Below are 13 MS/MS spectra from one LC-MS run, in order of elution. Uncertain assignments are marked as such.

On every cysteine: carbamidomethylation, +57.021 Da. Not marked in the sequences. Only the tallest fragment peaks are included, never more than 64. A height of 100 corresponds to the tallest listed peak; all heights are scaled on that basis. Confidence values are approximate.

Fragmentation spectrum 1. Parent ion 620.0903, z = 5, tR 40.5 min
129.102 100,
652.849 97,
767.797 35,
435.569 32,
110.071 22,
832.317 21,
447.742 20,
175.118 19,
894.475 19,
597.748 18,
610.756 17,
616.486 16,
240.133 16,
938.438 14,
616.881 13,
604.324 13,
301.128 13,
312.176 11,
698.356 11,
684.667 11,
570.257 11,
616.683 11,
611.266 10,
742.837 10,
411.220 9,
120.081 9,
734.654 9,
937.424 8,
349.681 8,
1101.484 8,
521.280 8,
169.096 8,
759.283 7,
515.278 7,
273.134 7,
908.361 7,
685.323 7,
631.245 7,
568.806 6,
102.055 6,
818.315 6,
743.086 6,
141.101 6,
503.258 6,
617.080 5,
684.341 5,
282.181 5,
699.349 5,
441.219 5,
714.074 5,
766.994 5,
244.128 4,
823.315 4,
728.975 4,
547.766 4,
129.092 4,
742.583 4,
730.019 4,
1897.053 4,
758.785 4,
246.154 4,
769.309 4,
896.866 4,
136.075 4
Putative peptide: KDDFDSAEHSETGDEKPALEPVKEEHR via the M+1 peak
Confidence: high
Modifications: none
Chemical formula: C130H199N37O51
Intensity explained: 63%
Bonds covered: 16 of 26
Species: Marchantia polymorpha
Precursor neutral mass: 3095.415 Da (M+1 peak)
Residues whose order the peaks leave open: K1-D2, D3-E8, S10-E11, T12-D14, L19-E20
Assigned peaks: 102.055: E immonium, 110.071: H immonium, 120.081: F immonium, 141.101: PA-CO internal, 169.096: PA internal, 175.118: y1, 244.128: b2, 282.181: PAL internal, 312.176: y2, 349.681: y5²⁺, 411.220: PALE internal, 435.569: y11³⁺, 441.219: y3, 447.742: y7²⁺, 503.258: y8-H2O²⁺, 521.280: y13³⁺, 568.806: y9²⁺, 570.257: y4, 604.324: y10²⁺, 616.486: precursor-NH3⁵⁺, 616.683: precursor-NH3⁵⁺+i, 616.881: precursor-NH3⁵⁺+2i, 617.080: precursor-NH3⁵⁺+3i, 631.245: b11²⁺, 652.849: y11²⁺, 684.341: y18³⁺, 698.356: y5, 730.019: y19³⁺, 734.654: b20³⁺, 758.785: b14-H2O²⁺, 759.283: b14-NH3²⁺, 766.994: b21³⁺, 767.797: b14²⁺, 823.315: b15-H2O²⁺, 832.317: b15²⁺, 894.475: y7, 908.361: b8, 1101.484: b20²⁺

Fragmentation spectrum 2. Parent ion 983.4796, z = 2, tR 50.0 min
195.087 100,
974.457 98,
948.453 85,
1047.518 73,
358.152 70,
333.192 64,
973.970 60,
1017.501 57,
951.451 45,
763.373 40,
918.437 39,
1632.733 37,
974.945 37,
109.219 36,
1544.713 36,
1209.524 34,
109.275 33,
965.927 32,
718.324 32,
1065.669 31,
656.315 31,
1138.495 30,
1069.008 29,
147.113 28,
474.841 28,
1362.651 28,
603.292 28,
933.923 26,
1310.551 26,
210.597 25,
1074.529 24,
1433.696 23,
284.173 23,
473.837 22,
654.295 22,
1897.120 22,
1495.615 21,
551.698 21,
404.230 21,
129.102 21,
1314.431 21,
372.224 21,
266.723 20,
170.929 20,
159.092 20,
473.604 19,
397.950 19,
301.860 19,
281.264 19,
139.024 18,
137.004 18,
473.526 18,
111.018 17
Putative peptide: KGVSCADTVVGQGNTSAWK via the M+1 peak
Confidence: high
Modifications: only the fixed ones
Chemical formula: C82H133N25O29S
Intensity explained: 45%
Bonds covered: 11 of 18
Species: Marchantia polymorpha
Precursor neutral mass: 1964.945 Da (M+1 peak)
Residues whose order the peaks leave open: K1-S4, T8-V9, G13-S16
Assigned peaks: 129.102: y1-H2O, 147.113: y1, 159.092: W immonium, 333.192: y2, 372.224: b4, 404.230: y3, 603.292: b6, 718.324: b7, 763.373: y7, 918.437: b9, 948.453: y9, 973.970: precursor-H2O²⁺, 974.457: precursor-NH3²⁺, 1017.501: b10, 1047.518: y10, 1074.529: b11, 1362.651: y13, 1433.696: y14, 1544.713: b16-NH3

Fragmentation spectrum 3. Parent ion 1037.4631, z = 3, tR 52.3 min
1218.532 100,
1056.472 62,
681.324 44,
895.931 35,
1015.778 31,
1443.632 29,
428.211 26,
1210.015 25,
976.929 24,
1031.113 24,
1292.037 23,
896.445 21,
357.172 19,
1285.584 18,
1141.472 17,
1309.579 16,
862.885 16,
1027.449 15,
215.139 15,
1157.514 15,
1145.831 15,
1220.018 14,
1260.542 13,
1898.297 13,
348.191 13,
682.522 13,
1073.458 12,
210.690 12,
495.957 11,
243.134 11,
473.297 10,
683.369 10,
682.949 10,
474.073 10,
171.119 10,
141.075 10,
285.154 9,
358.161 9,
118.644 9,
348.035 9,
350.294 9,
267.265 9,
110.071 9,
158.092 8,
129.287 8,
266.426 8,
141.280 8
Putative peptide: IENAVM[Oxidation]PGHEYGNTHGTGATPYDANTGRY via the M+1 peak
Confidence: fairly high
Modifications: oxidation on M6
Chemical formula: C132H193N39O47S
Intensity explained: 57%
Bonds covered: 11 of 28
Precursor neutral mass: 3109.367 Da (M+1 peak)
Residues whose order the peaks leave open: I1-E2, P7-G8, H9-H15, G16-T17, G18-A19, P21-D23, A24-Y29
Assigned peaks: 110.071: H immonium, 215.139: a2, 243.134: b2, 285.154: NAV internal, 357.172: b3, 428.211: b4, 681.324: y6, 976.929: b19²⁺, 1027.449: b20²⁺, 1031.113: precursor-H2O³⁺, 1056.472: y9, 1141.472: y21²⁺, 1157.514: y10, 1210.015: y23-NH3²⁺, 1218.532: y23²⁺, 1285.584: y12, 1292.037: y24²⁺, 1443.632: y14

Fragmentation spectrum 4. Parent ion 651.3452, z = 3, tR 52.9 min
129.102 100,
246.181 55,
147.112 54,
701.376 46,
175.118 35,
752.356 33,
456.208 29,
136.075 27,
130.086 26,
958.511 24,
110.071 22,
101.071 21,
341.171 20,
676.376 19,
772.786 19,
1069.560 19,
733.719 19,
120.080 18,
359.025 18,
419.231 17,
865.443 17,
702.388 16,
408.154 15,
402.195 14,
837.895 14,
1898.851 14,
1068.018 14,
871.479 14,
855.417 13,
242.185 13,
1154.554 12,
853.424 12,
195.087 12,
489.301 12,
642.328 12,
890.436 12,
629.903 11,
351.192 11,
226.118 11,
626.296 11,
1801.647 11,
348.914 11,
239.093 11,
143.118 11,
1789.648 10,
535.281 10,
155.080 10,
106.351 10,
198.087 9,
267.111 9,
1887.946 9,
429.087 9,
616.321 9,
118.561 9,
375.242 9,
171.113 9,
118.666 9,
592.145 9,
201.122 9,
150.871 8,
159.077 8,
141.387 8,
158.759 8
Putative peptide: KIYEM[Oxidation]AIQSGLPDKDVK via the M+1 peak
Confidence: high
Modifications: oxidation on M5
Chemical formula: C86H143N21O28S
Intensity explained: 51%
Bonds covered: 10 of 16
Species: Marchantia polymorpha
Precursor neutral mass: 1951.014 Da (M+1 peak)
Residues whose order the peaks leave open: K1-I2, Y3-M5, G10-L11, P12-D13, K14-D15
Assigned peaks: 101.071: Q immonium, 129.102: y1-H2O, 130.086: y1-NH3, 136.075: Y immonium, 147.112: y1, 242.185: b2, 246.181: y2, 341.171: b5²⁺, 351.192: y6²⁺, 456.208: PDKD internal, 489.301: y4, 535.281: y10-NH3²⁺, 701.376: y6, 752.356: b6, 853.424: b15²⁺, 855.417: y15²⁺, 865.443: b7, 871.479: y8, 958.511: y9, 1069.560: y10-NH3

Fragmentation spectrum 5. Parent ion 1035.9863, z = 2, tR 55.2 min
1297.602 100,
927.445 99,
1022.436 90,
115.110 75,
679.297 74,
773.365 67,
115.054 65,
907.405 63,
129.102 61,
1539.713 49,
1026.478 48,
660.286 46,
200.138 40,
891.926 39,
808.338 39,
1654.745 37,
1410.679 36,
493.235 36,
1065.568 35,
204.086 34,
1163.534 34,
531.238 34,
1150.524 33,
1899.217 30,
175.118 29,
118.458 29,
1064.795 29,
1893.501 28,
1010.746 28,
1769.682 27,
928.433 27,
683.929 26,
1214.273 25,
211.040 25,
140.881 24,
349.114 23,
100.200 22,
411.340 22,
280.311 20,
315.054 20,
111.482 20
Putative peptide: SEAKDEIFKDVEGEGSSSR via the M+1 peak
Confidence: high
Modifications: none
Chemical formula: C85H136N24O36
Intensity explained: 57%
Bonds covered: 13 of 18
Precursor neutral mass: 2069.958 Da (M+1 peak)
Residues whose order the peaks leave open: S1-E2, G13-E14, G15-S18
Assigned peaks: 175.118: y1, 200.138: AK internal, 493.235: y5, 531.238: b5, 660.286: b6, 679.297: y7, 773.365: b7, 808.338: y8, 891.926: y16²⁺, 907.405: y9, 927.445: y17²⁺, 1022.436: y10, 1026.478: precursor-H2O²⁺, 1150.524: y11, 1297.602: y12, 1410.679: y13, 1539.713: y14, 1654.745: y15

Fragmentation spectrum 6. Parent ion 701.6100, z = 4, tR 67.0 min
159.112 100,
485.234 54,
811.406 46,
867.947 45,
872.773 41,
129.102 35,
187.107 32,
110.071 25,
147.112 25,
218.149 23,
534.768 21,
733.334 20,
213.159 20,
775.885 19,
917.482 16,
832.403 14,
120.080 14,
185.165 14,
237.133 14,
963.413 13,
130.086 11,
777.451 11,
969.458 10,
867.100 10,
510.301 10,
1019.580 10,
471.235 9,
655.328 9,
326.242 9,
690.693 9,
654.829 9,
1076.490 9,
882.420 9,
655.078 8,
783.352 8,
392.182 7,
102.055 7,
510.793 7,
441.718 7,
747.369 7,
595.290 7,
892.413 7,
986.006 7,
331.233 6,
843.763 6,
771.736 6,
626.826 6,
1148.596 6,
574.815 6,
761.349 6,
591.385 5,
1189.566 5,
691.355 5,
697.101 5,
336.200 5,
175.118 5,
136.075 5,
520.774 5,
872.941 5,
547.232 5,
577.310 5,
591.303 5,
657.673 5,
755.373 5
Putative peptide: SVSTDKDVHVIAGSEEEGGKADLFIAK via the M+1 peak
Confidence: high
Modifications: none
Chemical formula: C121H196N32O44
Intensity explained: 85%
Bonds covered: 17 of 26
Species: Marchantia polymorpha
Precursor neutral mass: 2802.411 Da (M+1 peak)
Residues whose order the peaks leave open: S1-V2, T4-D5, K6-D7, S14-E16, G18-K20, A21-D22, L23-F24
Assigned peaks: 102.055: E immonium, 110.071: H immonium, 120.080: F immonium, 129.102: y1-H2O, 130.086: y1-NH3, 147.112: y1, 159.112: a2, 185.165: VI-CO internal, 187.107: b2, 213.159: VI internal, 218.149: y2, 237.133: VH internal, 331.233: y3, 336.200: VHV internal, 485.234: b9²⁺, 510.301: y10²⁺, 534.768: b10²⁺, 574.815: y11²⁺, 591.303: b11²⁺, 591.385: y5, 595.290: b17³⁺, 626.826: b12²⁺, 654.829: y25⁴⁺, 655.078: y25⁴⁺+i, 655.328: b13²⁺, 657.673: y19³⁺, 690.693: y20³⁺, 697.101: precursor-NH3⁴⁺, 733.334: b7, 747.369: y14²⁺, 771.736: y22³⁺, 775.885: y15²⁺, 777.451: y7, 811.406: y16²⁺, 832.403: b8, 843.763: y24³⁺, 867.947: y17²⁺, 872.773: y25³⁺, 892.413: b17²⁺, 917.482: y18²⁺, 969.458: b9, 986.006: y19²⁺, 1019.580: y10, 1148.596: y22-NH3²⁺

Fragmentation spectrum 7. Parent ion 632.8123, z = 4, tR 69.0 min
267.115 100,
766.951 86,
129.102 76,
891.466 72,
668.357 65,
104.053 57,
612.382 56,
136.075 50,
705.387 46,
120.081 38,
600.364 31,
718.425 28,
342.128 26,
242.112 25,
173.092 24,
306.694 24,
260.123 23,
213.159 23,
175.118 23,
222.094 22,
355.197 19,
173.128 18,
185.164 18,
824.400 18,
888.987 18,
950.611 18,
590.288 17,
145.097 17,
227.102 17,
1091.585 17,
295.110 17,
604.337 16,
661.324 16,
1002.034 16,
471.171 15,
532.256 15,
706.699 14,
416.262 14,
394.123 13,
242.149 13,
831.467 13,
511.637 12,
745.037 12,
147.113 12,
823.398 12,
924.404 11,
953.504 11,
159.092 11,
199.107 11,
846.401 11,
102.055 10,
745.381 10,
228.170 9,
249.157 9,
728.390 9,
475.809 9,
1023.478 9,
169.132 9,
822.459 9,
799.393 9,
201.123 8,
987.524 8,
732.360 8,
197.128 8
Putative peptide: MYDDPEDEPPMKEPLKPVAAVR via the M+1 peak
Confidence: high
Modifications: none
Chemical formula: C111H175N27O36S2
Intensity explained: 55%
Bonds covered: 13 of 21
Species: Marchantia polymorpha
Precursor neutral mass: 2527.220 Da (M+1 peak)
Residues whose order the peaks leave open: P10-E13, P14-K16, P17-V18, A19-V21
Assigned peaks: 102.055: E immonium, 104.053: M immonium, 136.075: Y immonium, 169.132: PV-CO internal, 175.118: y1, 197.128: PV internal, 199.107: PE-CO internal, 227.102: PE internal, 242.149: VAA internal, 267.115: a2, 295.110: b2, 306.694: y6²⁺, 342.128: DPE internal, 355.197: KEP internal, 394.123: YDD internal, 416.262: y4, 471.171: PEDE internal, 475.809: y9²⁺, 511.637: y14³⁺, 612.382: y6, 668.357: y18³⁺, 706.699: y19³⁺, 718.425: y13²⁺, 745.037: y20³⁺, 766.951: y14²⁺, 799.393: y21³⁺, 822.459: y15-H2O²⁺, 831.467: y15²⁺, 888.987: y16²⁺, 950.611: y9, 953.504: y17²⁺, 1002.034: y18²⁺

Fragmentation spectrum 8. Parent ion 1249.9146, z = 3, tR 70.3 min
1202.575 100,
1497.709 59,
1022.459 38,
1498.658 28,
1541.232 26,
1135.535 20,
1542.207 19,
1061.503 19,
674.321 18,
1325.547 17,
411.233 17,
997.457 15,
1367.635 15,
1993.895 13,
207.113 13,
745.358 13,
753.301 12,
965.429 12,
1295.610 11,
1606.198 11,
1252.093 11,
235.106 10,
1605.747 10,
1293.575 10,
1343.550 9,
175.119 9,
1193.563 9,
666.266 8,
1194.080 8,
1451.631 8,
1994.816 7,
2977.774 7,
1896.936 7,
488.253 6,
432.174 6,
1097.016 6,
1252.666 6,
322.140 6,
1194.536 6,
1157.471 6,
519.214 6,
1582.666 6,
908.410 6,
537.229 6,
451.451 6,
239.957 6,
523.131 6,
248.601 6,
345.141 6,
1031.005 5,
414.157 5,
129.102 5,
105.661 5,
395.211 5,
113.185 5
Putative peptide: SFSSQESPYGSSVPNAKPSEAGTGTSALGGYAGEGGAQR via the M+1 peak
Confidence: high
Modifications: none
Chemical formula: C157H240N46O61
Intensity explained: 75%
Bonds covered: 20 of 38
Precursor neutral mass: 3746.722 Da (M+1 peak)
Residues whose order the peaks leave open: S1-F2, S4-Q5, P8-Y9, G10-S11, P14-N15, P18-A27, G33-E34, G35-Q38
Assigned peaks: 175.119: y1, 207.113: a2, 235.106: b2, 322.140: b3, 411.233: PNAK internal, 488.253: y5, 519.214: b5-H2O, 537.229: b5, 666.266: b6, 674.321: y7, 745.358: y8, 753.301: b7, 908.410: y9, 965.429: y10, 997.457: y22²⁺, 1022.459: y11, 1061.503: y23²⁺, 1097.016: y24²⁺, 1135.535: y12, 1157.471: b11, 1193.563: y26-H2O²⁺, 1194.080: y26-NH3²⁺, 1202.575: y26²⁺, 1252.093: y27²⁺, 1295.610: y28²⁺, 1325.547: b13-H2O, 1343.550: b13, 1367.635: y30²⁺, 1497.709: y32²⁺, 1541.232: y33²⁺, 1605.747: y34²⁺, 1993.895: y22

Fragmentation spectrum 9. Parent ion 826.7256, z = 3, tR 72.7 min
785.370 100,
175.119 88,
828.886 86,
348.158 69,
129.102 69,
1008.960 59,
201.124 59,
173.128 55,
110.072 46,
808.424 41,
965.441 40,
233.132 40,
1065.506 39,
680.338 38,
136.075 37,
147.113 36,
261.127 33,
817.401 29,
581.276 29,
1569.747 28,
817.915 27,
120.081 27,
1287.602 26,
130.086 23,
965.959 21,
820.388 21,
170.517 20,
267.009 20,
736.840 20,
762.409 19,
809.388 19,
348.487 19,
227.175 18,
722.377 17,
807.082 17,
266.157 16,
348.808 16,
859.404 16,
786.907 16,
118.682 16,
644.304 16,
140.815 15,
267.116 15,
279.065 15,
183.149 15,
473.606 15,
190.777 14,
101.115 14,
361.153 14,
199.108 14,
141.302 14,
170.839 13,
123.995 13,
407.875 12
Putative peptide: TVM[Oxidation]ISCISPNAGSCEHTLNTLR via the M+1 peak
Confidence: fairly high
Modifications: oxidation on M3
Chemical formula: C100H169N31O36S3
Intensity explained: 52%
Bonds covered: 9 of 21
Precursor neutral mass: 2477.155 Da (M+1 peak)
Residues whose order the peaks leave open: T1-V2, C6-I7, N10-A11, G12-L21
Assigned peaks: 110.072: H immonium, 173.128: a2, 175.119: y1, 201.124: b2, 233.132: M[Oxidation]I-CO internal, 261.127: M[Oxidation]I internal, 348.158: b3, 361.153: ISC internal, 644.304: y11²⁺, 736.840: y13²⁺, 785.370: y14²⁺, 820.388: precursor-H2O³⁺, 828.886: y15²⁺, 965.441: y17²⁺, 1008.960: y18²⁺, 1065.506: y19²⁺, 1287.602: y11, 1569.747: y14

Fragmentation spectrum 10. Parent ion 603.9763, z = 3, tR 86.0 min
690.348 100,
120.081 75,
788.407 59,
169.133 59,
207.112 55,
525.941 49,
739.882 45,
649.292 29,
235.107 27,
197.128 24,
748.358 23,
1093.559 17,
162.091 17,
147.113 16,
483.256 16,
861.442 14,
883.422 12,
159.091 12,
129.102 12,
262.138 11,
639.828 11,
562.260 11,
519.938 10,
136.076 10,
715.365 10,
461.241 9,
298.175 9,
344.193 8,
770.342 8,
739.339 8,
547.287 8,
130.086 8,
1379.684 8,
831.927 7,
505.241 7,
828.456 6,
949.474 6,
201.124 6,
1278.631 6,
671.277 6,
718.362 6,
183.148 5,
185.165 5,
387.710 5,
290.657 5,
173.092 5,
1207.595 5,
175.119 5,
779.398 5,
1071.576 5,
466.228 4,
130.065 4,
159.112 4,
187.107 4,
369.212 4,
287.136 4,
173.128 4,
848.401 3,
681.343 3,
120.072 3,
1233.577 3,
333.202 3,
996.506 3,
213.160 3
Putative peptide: unassigned
Precursor neutral mass: 1808.907 Da

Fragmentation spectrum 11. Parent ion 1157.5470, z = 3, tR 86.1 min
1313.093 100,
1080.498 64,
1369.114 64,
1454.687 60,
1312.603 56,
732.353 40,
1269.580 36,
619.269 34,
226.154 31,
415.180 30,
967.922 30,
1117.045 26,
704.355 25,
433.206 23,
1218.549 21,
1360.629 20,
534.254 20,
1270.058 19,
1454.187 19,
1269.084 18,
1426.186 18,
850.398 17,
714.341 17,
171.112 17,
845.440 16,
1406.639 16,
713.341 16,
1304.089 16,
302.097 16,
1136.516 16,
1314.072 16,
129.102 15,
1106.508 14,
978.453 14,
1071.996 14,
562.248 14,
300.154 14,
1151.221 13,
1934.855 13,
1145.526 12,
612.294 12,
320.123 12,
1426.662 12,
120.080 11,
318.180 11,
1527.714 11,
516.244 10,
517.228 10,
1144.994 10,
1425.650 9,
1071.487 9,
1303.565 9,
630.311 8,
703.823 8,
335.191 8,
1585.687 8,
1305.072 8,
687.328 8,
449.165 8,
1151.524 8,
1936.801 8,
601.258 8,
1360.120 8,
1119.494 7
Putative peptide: LGEDFGIISTFEPKPMQGDWNGAGAHTNYSTK via the M+2 peak
Confidence: high
Modifications: none
Chemical formula: C154H226N40O50S
Intensity explained: 84%
Bonds covered: 18 of 31
Precursor neutral mass: 3469.619 Da (M+2 peak)
Residues whose order the peaks leave open: L1-G2, F11-E12, P13-K14, P15-D19, W20-N21, G22-A23, G24-A25, N28-Y29, S30-K32
Assigned peaks: 120.080: F immonium, 129.102: y1-H2O, 171.112: b2, 226.154: PK internal, 300.154: b3, 302.097: GED internal, 318.180: FGI internal, 320.123: DFG internal, 335.191: y3, 415.180: b4, 433.206: DFGI internal, 449.165: GEDF internal, 516.244: y10-H2O²⁺, 534.254: a5, 562.248: b5, 601.258: b6-H2O, 612.294: y5, 619.269: b6, 703.823: y13²⁺, 704.355: a7, 713.341: y6, 714.341: b7-H2O, 732.353: b7, 845.440: b8, 850.398: y7, 967.922: y18²⁺, 978.453: y9, 1071.487: y20-H2O²⁺, 1071.996: y20-NH3²⁺, 1080.498: y20²⁺, 1106.508: y11, 1136.516: y21-NH3²⁺, 1218.549: y22²⁺, 1269.084: y23²⁺, 1269.580: y23²⁺+i, 1303.565: y24-H2O²⁺, 1304.089: y24-NH3²⁺, 1312.603: y24²⁺, 1313.093: y24²⁺+i, 1360.120: y25-H2O²⁺, 1360.629: y25-NH3²⁺, 1369.114: y25²⁺, 1406.639: y13, 1454.187: y27²⁺, 1454.687: y27²⁺+i, 1527.714: y28²⁺, 1934.855: y18

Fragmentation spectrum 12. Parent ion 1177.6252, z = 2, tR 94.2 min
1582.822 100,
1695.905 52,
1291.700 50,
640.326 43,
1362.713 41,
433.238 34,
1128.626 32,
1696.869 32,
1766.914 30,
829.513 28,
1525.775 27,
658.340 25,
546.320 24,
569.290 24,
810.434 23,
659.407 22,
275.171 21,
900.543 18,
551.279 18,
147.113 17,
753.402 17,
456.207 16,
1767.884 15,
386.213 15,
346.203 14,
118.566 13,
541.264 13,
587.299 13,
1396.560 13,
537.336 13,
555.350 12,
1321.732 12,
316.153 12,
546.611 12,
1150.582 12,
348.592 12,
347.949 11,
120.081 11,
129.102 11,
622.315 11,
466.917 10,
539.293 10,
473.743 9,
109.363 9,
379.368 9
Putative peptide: SEVGTLALGYAYNNAGLLLSAGAK via the M+1 peak
Confidence: high
Modifications: none
Chemical formula: C105H169N27O34
Intensity explained: 72%
Bonds covered: 16 of 23
Species: Marchantia polymorpha
Precursor neutral mass: 2353.236 Da (M+1 peak)
Residues whose order the peaks leave open: S1-V3, G4-L6, G16-L17, G22-A23
Assigned peaks: 129.102: y1-H2O, 147.113: y1, 275.171: y3, 316.153: b3, 346.203: y4, 433.238: y5, 456.207: b5-H2O, 546.320: y6, 569.290: b6-H2O, 587.299: b6, 640.326: b7-H2O, 658.340: b7, 659.407: y7, 753.402: b8-H2O, 810.434: b9-H2O, 829.513: y9, 900.543: y10, 1128.626: y12, 1291.700: y13, 1362.713: y14, 1525.775: y15, 1582.822: y16, 1695.905: y17, 1766.914: y18

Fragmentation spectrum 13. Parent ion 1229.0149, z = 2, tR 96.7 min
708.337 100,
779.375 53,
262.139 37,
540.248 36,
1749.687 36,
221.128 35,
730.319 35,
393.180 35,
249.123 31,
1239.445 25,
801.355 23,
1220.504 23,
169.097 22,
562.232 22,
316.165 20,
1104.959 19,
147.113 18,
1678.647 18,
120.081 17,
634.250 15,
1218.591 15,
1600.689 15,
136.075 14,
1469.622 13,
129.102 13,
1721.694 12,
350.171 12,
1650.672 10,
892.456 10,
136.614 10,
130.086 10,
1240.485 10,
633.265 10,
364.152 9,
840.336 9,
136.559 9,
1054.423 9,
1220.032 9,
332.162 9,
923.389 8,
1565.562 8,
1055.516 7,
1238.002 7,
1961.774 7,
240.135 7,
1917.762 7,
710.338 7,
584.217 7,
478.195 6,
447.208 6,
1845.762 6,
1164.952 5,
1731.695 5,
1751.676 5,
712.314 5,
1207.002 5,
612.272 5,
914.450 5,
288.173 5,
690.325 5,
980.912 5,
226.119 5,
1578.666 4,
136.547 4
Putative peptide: unknown
Precursor neutral mass: 2456.015 Da

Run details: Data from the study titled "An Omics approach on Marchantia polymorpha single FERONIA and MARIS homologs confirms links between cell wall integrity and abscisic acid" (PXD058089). The biological material was derived from Marchantia polymorpha. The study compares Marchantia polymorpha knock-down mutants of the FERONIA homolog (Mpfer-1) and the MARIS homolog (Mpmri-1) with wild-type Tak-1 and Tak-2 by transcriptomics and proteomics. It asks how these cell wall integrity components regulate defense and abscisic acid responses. Sample details: run type: fraction series; material: thallus with rhizoids; pooled conditions: Tak-1, Tak-2, Mpfer-1, Mpmri-1; extract: strong cation exchange fractionation; fraction: SCX fraction 8. The digesting enzyme was trypsin. Fragment spectra were generated by HCD and measured on Q Exactive Plus.